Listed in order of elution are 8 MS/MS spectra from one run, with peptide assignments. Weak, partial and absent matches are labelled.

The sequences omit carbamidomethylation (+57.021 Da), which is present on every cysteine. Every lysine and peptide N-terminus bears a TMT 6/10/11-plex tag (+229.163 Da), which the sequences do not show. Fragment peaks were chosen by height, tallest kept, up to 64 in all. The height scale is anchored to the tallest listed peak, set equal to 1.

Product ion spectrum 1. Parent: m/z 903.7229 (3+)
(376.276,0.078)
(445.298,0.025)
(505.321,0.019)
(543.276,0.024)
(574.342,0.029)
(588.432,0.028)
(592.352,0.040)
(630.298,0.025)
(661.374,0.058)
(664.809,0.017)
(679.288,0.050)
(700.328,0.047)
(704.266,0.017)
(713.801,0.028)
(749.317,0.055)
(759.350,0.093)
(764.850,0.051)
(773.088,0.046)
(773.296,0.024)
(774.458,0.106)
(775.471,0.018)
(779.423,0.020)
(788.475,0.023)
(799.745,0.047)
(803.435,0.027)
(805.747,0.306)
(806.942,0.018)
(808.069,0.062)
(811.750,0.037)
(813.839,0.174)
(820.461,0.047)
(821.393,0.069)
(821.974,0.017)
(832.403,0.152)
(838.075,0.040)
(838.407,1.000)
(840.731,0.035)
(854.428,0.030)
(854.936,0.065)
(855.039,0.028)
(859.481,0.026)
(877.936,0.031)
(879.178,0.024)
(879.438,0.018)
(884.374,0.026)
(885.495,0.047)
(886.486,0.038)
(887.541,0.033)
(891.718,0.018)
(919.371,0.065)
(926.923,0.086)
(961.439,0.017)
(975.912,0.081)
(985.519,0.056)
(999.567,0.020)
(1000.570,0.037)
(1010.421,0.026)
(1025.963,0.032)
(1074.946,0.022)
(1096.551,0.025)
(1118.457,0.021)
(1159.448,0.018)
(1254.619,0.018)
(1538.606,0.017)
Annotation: 376.276: y1, 592.352: y3, 759.350: y4, 985.519: y6, 704.266: b3, 679.288: b6²⁺, 919.371: b10²⁺, 975.912: b11²⁺, 445.298: y2-H2O, 574.342: y3-H2O, 661.374: y4-H3PO4, 774.458: y5-H3PO4, 854.428: y5-H2O, 887.541: y6-H3PO4, 1096.551: y7-H2O, 1254.619: y9-H3PO4, 773.296: b4-H3PO4, 630.298: b6-H3PO4²⁺, 713.801: b7-H3PO4²⁺, 749.317: b8-H3PO4²⁺, 813.839: b9-H3PO4²⁺, 926.923: b11-H3PO4²⁺, 1010.421: b12-H3PO4²⁺, 1074.946: b13-H3PO4²⁺, 1118.457: b14-H3PO4²⁺
Assignment: S(+79.97)FCS(+79.97)EKS(+79.97)AEILS(+79.97)ESK
ID confidence: weak
Also possible: S(+79.97)FCS(+79.97)EKS(+79.97)AEILSES(+79.97)K (weak)
These differ only in where the modification sits.
Organism: Plasmodium falciparum
Observed mass: 2708.147 Da

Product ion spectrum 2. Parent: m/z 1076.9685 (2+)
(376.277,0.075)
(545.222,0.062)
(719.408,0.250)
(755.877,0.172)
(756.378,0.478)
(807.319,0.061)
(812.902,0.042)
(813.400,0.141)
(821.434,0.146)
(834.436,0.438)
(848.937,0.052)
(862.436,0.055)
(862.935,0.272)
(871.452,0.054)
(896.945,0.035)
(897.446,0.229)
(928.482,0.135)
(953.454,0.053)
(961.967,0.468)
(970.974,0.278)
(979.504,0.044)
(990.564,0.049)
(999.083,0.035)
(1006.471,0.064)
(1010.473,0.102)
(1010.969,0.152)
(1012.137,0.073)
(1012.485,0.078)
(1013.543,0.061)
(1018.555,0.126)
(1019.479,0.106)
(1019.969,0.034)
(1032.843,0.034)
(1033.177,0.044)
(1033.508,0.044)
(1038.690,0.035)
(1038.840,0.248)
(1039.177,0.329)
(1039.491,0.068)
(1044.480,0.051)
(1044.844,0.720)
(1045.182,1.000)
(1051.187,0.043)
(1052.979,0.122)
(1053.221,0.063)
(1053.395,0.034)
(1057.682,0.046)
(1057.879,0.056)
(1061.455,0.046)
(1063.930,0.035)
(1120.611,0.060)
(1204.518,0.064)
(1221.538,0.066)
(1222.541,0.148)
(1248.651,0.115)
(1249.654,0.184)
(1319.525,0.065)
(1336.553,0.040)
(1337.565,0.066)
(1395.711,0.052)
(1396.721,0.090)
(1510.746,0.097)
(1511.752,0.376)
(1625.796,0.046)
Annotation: 1319.525: y11, 719.408: b4, 834.436: b5, 1018.555: b7, 1248.651: b9, 1395.711: b10, 1510.746: b11, 755.877: b11²⁺, 812.902: b12²⁺, 862.436: b13²⁺, 545.222: y5-H3PO4, 807.319: y7-H3PO4, 1221.538: y11-H3PO4, 1336.553: y12-H3PO4, 896.945: b14-H3PO4²⁺, 990.564: a7
Assignment: RAFDDAITEFDNVS(+79.97)ED
ID confidence: very strong
Also possible: none found
Mods: phosphorylation on S14
Chemical formula: C86[13C]4H135N21[15N]O37P
Mass error: +1.1 ppm
Matched intensity: 19%
Organism: Plasmodium falciparum
Observed mass: 2151.922 Da
Residues whose order the peaks leave open: R1-D4, A6-I7, T8-E9, S14-D16

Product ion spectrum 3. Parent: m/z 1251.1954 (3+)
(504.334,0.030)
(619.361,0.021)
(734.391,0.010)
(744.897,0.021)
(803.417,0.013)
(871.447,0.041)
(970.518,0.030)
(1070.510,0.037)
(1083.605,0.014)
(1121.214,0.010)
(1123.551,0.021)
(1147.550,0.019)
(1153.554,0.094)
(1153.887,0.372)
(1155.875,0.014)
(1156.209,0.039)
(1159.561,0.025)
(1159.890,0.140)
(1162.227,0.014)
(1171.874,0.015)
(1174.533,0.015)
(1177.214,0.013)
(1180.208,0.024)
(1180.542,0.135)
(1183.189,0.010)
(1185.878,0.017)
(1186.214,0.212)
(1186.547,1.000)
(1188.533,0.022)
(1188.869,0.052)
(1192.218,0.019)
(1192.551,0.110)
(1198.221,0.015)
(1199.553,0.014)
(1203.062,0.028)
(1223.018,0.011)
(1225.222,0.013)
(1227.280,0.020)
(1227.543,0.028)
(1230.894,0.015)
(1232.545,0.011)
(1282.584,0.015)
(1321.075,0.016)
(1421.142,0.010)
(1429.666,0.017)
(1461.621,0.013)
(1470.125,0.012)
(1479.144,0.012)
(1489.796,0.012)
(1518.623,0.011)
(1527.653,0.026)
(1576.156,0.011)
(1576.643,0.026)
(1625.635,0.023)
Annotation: 504.334: y2, 619.361: y3, 734.391: y4, 871.447: y5, 970.518: y6, 1083.605: y7, 744.897: y10²⁺, 1070.510: b6, 1199.553: b7, 1282.584: b8-H3PO4, 1429.666: b9-H3PO4
Assignment: YNYERDET(+79.97)FCS(+79.97)LT(+79.97)DLEYIVHDDQK
ID confidence: moderate
Also possible: none found
Observed mass: 3750.564 Da

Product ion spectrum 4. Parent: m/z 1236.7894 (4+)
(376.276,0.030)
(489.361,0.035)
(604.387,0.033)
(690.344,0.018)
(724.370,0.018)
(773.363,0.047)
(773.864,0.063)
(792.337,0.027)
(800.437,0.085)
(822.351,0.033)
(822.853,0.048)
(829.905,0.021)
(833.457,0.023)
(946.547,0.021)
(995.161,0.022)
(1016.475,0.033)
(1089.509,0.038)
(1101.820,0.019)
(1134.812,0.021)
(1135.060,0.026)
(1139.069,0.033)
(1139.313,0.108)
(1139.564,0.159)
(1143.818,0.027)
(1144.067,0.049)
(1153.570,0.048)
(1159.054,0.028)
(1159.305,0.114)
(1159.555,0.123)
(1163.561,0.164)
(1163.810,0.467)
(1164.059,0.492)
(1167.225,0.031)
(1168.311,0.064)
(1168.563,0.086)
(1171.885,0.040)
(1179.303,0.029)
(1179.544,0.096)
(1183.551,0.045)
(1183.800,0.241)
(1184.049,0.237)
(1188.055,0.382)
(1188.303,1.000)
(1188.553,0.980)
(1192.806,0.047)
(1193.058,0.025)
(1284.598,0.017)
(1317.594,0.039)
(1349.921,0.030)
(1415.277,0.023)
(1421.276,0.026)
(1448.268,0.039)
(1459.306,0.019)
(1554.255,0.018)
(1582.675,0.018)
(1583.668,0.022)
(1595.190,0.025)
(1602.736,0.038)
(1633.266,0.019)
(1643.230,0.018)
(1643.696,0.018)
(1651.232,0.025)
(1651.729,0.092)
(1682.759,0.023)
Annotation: 376.276: y1, 489.361: y2, 604.387: y3, 833.457: y5, 946.547: y6, 1643.696: y11, 822.351: y11²⁺, 800.437: b5, 1153.570: b8, 1582.675: b11, 1651.232: b23²⁺, 773.363: y11-H3PO4²⁺, 829.905: y12-H3PO4²⁺, 773.864: y11-H3PO4²⁺ 13C, 822.853: y11²⁺ 13C, 1583.668: b11 13C, 1651.729: b23²⁺ 13C
Assignment: DNLLDTHDS(+79.97)FDS(+79.97)DYENGLENFKLPS(+79.97)S(+79.97)HELNDDIK
ID confidence: moderate
Also possible: DNLLDTHDS(+79.97)FDSDY(+79.97)ENGLENFKLPS(+79.97)S(+79.97)HELNDDIK (very weak); DNLLDT(+79.97)HDSFDS(+79.97)DYENGLENFKLPS(+79.97)S(+79.97)HELNDDIK (very weak)
These differ only in where the modification sits.
Observed mass: 4943.128 Da

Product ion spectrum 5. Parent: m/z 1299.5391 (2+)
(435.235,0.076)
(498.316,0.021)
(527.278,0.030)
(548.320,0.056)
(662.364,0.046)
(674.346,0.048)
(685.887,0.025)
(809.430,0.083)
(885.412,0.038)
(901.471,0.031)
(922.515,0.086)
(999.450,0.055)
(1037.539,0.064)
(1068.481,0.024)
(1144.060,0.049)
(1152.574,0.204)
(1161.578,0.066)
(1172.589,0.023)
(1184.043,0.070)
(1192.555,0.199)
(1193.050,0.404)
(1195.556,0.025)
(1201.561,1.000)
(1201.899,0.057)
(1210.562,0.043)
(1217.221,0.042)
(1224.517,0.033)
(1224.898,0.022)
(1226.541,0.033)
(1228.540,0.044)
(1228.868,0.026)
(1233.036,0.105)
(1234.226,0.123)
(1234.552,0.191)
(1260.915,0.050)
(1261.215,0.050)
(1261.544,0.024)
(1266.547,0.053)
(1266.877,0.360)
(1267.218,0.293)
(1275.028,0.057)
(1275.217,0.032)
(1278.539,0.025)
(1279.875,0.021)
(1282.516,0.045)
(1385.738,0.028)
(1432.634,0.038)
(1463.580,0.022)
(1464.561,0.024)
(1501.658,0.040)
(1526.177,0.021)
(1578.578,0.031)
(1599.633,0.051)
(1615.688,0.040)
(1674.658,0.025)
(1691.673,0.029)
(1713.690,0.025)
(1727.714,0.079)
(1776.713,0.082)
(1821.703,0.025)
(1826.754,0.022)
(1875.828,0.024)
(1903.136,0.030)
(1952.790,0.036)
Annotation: 435.235: y3, 548.320: y4, 662.364: y5, 809.430: y6, 922.515: y7, 1037.539: y8, 1432.634: y11, 1599.633: y12, 1713.690: y13, 1826.754: y14, 885.412: b5, 999.450: b6, 1501.658: y12-H3PO4, 1615.688: y13-H3PO4, 1875.828: y15-H3PO4, 527.278: b3-H3PO4, 674.346: b4-H3PO4, 901.471: b6-H3PO4, 1068.481: b7-H3PO4, 1463.580: b10-H3PO4, 1578.578: b11-H3PO4, 1691.673: b12-H3PO4, 1952.790: b14-H3PO4
Assignment: NNS(+79.97)FLNS(+79.97)NNS(+79.97)DIFNLPYR
ID confidence: strong
Also possible: none found
Mods: phosphorylation on S3, phosphorylation on S7 and phosphorylation on S10
Chemical formula: C101[13C]4H160N28[15N]O42P3
Mass error: +1.7 ppm
Matched intensity: 19%
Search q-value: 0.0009
Organism: Plasmodium falciparum
Observed mass: 2597.064 Da
Residues whose order the peaks leave open: N1-F4, N8-S10, P16-R18

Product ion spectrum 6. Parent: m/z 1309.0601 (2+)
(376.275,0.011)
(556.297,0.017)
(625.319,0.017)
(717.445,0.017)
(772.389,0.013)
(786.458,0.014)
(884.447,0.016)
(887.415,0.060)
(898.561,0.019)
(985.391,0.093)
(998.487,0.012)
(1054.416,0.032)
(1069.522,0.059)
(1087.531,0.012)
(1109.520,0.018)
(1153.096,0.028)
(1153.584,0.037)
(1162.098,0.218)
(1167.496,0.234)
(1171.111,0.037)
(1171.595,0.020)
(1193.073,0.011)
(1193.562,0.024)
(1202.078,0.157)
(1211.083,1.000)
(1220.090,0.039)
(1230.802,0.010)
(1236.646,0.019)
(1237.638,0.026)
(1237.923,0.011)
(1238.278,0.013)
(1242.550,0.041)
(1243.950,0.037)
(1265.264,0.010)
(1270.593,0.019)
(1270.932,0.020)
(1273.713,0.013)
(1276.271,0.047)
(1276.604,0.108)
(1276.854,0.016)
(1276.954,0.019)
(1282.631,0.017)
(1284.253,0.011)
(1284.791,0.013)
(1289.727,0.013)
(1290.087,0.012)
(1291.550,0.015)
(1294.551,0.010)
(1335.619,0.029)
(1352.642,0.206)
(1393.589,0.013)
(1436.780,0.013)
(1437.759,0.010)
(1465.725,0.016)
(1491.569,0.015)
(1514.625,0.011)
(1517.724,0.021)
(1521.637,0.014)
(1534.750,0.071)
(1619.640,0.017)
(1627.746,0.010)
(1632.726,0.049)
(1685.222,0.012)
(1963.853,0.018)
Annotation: 376.275: y1, 717.445: y4, 884.447: y5, 998.487: y6, 1352.642: y9, 1465.725: y10, 1632.726: y11, 556.297: b2, 985.391: b5, 1491.569: b9, 1619.640: b10, 1109.520: y7-NH3, 1335.619: y9-NH3, 1534.750: y11-H3PO4, 1963.853: y14-H3PO4, 625.319: b3-H3PO4, 772.389: b4-H3PO4, 887.415: b5-H3PO4, 1054.416: b6-H3PO4, 1167.496: b7-H3PO4, 1393.589: b9-H3PO4, 1521.637: b10-H3PO4
Assignment: YYS(+79.97)FDS(+79.97)LPEQNS(+79.97)NNLK
ID confidence: very strong
Also possible: none found
Mods: phosphorylation on S3, phosphorylation on S6 and phosphorylation on S12
Chemical formula: C101[13C]8H166N23[15N]2O43P3
Mass error: +2.4 ppm
Matched intensity: 30%
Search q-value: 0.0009
Organism: Plasmodium falciparum
Observed mass: 2616.106 Da
Residues whose order the peaks leave open: Y1-Y2, S3-D5, P8-E9, N13-L15

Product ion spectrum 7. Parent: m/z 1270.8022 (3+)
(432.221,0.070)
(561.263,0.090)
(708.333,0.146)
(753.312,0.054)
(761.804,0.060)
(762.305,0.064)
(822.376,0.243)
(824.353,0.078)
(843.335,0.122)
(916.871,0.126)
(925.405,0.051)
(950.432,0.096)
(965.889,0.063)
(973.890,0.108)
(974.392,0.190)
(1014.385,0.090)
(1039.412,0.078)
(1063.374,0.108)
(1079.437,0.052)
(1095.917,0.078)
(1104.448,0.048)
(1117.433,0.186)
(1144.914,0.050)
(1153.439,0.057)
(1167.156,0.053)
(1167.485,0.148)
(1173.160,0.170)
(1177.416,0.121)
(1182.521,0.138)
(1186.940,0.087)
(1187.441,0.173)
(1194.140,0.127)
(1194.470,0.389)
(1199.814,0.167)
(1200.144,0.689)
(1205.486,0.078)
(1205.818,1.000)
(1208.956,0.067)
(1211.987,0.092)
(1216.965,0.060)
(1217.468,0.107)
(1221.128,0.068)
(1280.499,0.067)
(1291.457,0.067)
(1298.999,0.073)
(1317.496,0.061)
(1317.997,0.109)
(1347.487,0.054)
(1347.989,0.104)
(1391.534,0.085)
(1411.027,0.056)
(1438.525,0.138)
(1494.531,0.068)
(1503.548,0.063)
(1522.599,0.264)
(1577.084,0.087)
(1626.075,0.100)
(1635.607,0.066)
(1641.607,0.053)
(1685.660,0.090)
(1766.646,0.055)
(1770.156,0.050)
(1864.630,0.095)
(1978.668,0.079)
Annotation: 432.221: y3, 561.263: y4, 708.333: y5, 822.376: y6, 950.432: y8, 1117.433: y9, 1280.499: y10, 1522.599: y12, 761.804: y12²⁺, 1685.660: y13, 843.335: y13²⁺, 916.871: y14²⁺, 973.890: y15²⁺, 1039.412: y16²⁺, 1186.940: y18²⁺, 1317.496: y20²⁺, 753.312: b4, 824.353: b5, 1177.416: b8, 1291.457: b9, 1438.525: b10, 1864.630: b13, 1978.668: b14, 1182.521: y10-H3PO4, 1391.534: y11-NH3, 1079.437: b8-H3PO4, 1635.607: b12-H3PO4, 1766.646: b13-H3PO4, 762.305: y12²⁺ 13C, 974.392: y15²⁺ 13C, 1187.441: y18²⁺ 13C, 1317.997: y20²⁺ 13C
Assignment: S(+79.97)QNNAS(+79.97)GENFS(+79.97)QMNFYNQYS(+79.97)GANFEQER
ID confidence: strong
Also possible: none found
Mods: phosphorylation on S1, phosphorylation on S6, phosphorylation on S11 and phosphorylation on S20
Chemical formula: C145[13C]4H217N42[15N]O65P4S
Mass error: +2.0 ppm
Matched intensity: 44%
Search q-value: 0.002
Organism: Plasmodium falciparum
Observed mass: 3809.385 Da
Residues whose order the peaks leave open: S1-N4, S6-E8, S11-Q12, N17-Q18, G21-A22, Q26-R28

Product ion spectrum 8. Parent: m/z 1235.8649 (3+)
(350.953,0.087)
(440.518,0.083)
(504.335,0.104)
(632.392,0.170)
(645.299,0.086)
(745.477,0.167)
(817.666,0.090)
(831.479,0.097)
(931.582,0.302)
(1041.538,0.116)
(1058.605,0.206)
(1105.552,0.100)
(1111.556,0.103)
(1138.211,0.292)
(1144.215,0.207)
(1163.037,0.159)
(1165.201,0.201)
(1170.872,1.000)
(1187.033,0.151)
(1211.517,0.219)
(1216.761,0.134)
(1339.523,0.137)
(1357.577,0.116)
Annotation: 504.335: y2, 632.392: y3, 745.477: y4, 931.582: y6, 831.479: b6, 1058.605: b8
Assignment: SSVINTNISNNS(+79.97)FDES(+79.97)S(+79.97)S(+79.97)NDISVIQQK
ID confidence: very weak
Also possible: SSVINTNIS(+79.97)NNSFDES(+79.97)S(+79.97)S(+79.97)NDISVIQQK (very weak); SSVINTNIS(+79.97)NNS(+79.97)FDESS(+79.97)S(+79.97)NDISVIQQK (very weak); SSVINTNIS(+79.97)NNS(+79.97)FDES(+79.97)SS(+79.97)NDISVIQQK (very weak)
These differ only in where the modification sits.
Observed mass: 3704.573 Da

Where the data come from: The sample derives from Plasmodium falciparum 3D7. Proteins were subjected to digestion with trypsin. Instrument = Orbitrap Eclipse; fragmentation = CID.